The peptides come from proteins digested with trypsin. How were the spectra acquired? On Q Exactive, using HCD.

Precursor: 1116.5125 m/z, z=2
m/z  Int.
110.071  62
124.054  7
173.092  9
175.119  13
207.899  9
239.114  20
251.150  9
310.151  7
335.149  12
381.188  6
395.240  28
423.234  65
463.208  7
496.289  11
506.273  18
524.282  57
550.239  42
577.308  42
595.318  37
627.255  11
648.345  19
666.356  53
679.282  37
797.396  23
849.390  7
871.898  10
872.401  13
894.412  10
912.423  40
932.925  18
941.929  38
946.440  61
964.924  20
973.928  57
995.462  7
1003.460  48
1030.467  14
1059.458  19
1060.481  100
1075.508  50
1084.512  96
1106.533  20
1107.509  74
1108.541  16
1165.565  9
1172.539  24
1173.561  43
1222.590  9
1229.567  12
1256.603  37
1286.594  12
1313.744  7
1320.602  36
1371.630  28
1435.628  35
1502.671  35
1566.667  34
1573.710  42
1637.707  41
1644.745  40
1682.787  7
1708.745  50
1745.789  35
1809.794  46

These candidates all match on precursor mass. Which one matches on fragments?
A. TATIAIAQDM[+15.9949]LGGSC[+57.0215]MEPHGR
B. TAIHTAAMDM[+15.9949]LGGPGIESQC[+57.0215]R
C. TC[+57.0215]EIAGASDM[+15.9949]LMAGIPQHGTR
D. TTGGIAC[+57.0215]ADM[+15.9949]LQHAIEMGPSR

B, which is TAIHTAAMDM[+15.9949]LGGPGIESQC[+57.0215]R. b and y ions matched in the spectrum: 4 for A, 30 for B, 1 for C and 1 for D.

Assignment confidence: 99%
Identified fragments:
| m/z | ion |
|---|---|
| 110.071 | Imm-H |
| 173.092 | b2 |
| 175.119 | y1 |
| 239.114 | HT internal |
| 251.150 | IH internal |
| 310.151 | HTA internal |
| 335.149 | y2 |
| 381.188 | HTAA internal |
| 395.240 | a4 |
| 423.234 | b4 |
| 463.208 | y3 |
| 496.289 | a5 |
| 506.273 | b5-H2O |
| 524.282 | b5 |
| 550.239 | y4 |
| 577.308 | b6-H2O |
| 595.318 | b6 |
| 648.345 | b7-H2O |
| 666.356 | b7 |
| 679.282 | y5 |
| 797.396 | b8 |
| 849.390 | y7 |
| 894.412 | b9-H2O |
| 912.423 | b9 |
| 941.929 | y18-CH4SO++ |
| 946.440 | y8 |
| 964.924 | y18-H2O++ |
| 973.928 | y18++ |
| 995.462 | b10-CH4SO |
| 1003.460 | y9 |
| 1030.467 | y19++ |
| 1059.458 | b10 |
| 1060.481 | y10 |
| 1084.512 | p-CH4SO++ |
| 1107.509 | p-H2O++ |
| 1108.541 | b11-CH4SO |
| 1165.565 | b12-CH4SO |
| 1172.539 | b11 |
| 1173.561 | y11 |
| 1222.590 | b13-CH4SO |
| 1229.567 | b12 |
| 1256.603 | y12-CH4SO |
| 1286.594 | b13 |
| 1320.602 | y12 |
| 1371.630 | y13-CH4SO |
| 1435.628 | y13 |
| 1502.671 | y14-CH4SO |
| 1566.667 | y14 |
| 1573.710 | y15-CH4SO |
| 1637.707 | y15 |
| 1644.745 | y16-CH4SO |
| 1682.787 | b17 |
| 1708.745 | y16 |
| 1745.789 | y17-CH4SO |
| 1809.794 | y17 |